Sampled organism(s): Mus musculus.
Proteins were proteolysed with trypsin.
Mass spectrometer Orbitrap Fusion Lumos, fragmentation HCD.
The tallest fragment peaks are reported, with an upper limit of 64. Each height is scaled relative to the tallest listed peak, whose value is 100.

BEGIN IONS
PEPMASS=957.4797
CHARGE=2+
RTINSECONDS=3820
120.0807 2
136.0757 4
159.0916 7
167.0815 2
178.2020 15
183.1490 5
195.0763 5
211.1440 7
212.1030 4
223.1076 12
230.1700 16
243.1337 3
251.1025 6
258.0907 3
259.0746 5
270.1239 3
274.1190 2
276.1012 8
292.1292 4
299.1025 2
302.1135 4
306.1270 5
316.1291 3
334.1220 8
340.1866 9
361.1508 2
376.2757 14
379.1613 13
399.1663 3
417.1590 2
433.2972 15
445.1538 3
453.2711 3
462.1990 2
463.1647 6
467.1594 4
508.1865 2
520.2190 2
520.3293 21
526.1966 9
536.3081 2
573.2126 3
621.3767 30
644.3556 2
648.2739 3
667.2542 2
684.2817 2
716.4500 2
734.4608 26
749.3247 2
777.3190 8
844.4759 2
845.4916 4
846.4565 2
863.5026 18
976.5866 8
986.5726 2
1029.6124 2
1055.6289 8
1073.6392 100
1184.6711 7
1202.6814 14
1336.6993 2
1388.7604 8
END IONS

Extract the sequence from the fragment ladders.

For the precursor at m/z 957.4797 in charge state 2+, the neutral mass is 1912.945 Da.

We read the y series from the C-terminus, starting from water plus a proton (19.018):
y1 376.2757: +357.2579 = K(+229.16)
y2 433.2972: +57.0215 = G
y3 520.3293: +87.0321 = S
y4 621.3767: +101.0474 = T
y5 734.4608: +113.0841 = L/I
y6 863.5026: +129.0418 = E
y7 976.5866: +113.0840 = L/I
y8 1073.6392: +97.0526 = P
y9 1202.6814: +129.0422 = E
y10 1388.7604: +186.0790 = W
Step from the final y ion to the whole peptide (MH+): 525.19 = a gap that this step does not resolve

Series: b; read from: N-terminus; start: a proton (1.007):
b2 251.1025: +250.0952 = a gap that may be S + Y (this step gives no order)
b3 379.1613: +128.0588 = Q
b4 526.1966: +147.0353 = M(+15.99)

These steps get as far as [gap 250.0952]QM[+15.9949]WEPLELTSGK[+229.1629], leaving the gaps open. Leu and Ile weigh the same, so both are written L.

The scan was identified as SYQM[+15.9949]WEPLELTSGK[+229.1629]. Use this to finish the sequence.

250.0952: SY, 250.095 by calculation
Peptide mass: 1912.944 Da (calculated).

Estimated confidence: secure, 99%
Ion assignments:
  136.0757 Y immonium
  159.0916 W immonium
  183.1490 int(PL-CO)
  211.1440 int(PL)
  223.1076 a2
  230.1700 cleaved tag
  243.1337 int(LE)
  251.1025 b2
  276.1012 int(QM[+15.9949])
  292.1292 int(YQ)
  306.1270 int(M[+15.9949]W-CO)
  316.1291 int(WE)
  334.1220 int(M[+15.9949]W)
  340.1866 int(EPL)
  361.1508 b3-H2O
  376.2757 y1
  379.1613 b3
  433.2972 y2
  445.1538 int(M[+15.9949]WE-H2O)
  453.2711 int(PLEL)
  462.1990 b4-CH4SO
  463.1647 int(M[+15.9949]WE)
  508.1865 b4-H2O
  520.3293 y3
  526.1966 b4
  621.3767 y4
  648.2739 b5-CH4SO
  716.4500 y5-H2O
  734.4608 y5
  777.3190 b6-CH4SO
  845.4916 y6-H2O
  863.5026 y6
  976.5866 y7
  1055.6289 y8-H2O
  1073.6392 y8
  1184.6711 y9-H2O
  1202.6814 y9
  1388.7604 y10